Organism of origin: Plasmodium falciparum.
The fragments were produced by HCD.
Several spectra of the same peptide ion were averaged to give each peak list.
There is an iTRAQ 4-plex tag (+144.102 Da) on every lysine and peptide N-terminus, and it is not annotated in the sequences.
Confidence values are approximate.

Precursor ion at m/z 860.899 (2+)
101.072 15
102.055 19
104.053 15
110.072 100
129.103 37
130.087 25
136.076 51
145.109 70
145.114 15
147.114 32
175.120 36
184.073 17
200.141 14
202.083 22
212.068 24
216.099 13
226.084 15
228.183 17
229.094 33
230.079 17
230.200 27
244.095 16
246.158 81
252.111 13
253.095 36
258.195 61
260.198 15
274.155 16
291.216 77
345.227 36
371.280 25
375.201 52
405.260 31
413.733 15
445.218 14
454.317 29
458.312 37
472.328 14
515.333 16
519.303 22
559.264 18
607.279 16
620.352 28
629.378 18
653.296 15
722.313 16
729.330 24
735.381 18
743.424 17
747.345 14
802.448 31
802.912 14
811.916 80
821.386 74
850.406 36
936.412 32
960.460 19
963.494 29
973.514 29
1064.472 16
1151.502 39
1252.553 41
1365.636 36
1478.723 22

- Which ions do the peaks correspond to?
  y1 +R = 175.120, y2 +A = 246.158, y3 +E = 375.201, y5 +YD = 653.296, b1 +L = 258.195, b2 +L = 371.280, b3 +T = 472.328, b6 +SQD = 802.448, y6-H3PO4 = 722.313, y7-H3PO4 = 821.386, y8-H3PO4 = 936.412, y9-H3PO4 = 1064.472, y10-H3PO4 = 1151.502, y11-H3PO4 = 1252.553, y12-H3PO4 = 1365.636, b3-H2O = 454.317, a1 = 230.200, p-H3PO4^2+ = 811.916, Q immonium = 101.072, E immonium = 102.055, Y immonium = 136.076, whole tag = 145.109

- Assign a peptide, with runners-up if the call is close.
  LLTSQDVS[+79.9663]YDEAR
How sure: firm
Alternatives: n/a

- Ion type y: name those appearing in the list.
  y1, y2, y3 and y5.

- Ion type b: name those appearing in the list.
  b1, b2, b3 and b6.

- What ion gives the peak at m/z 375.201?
  m/z 375.201 = y3; the last 3 residues (EAR), charge 1+.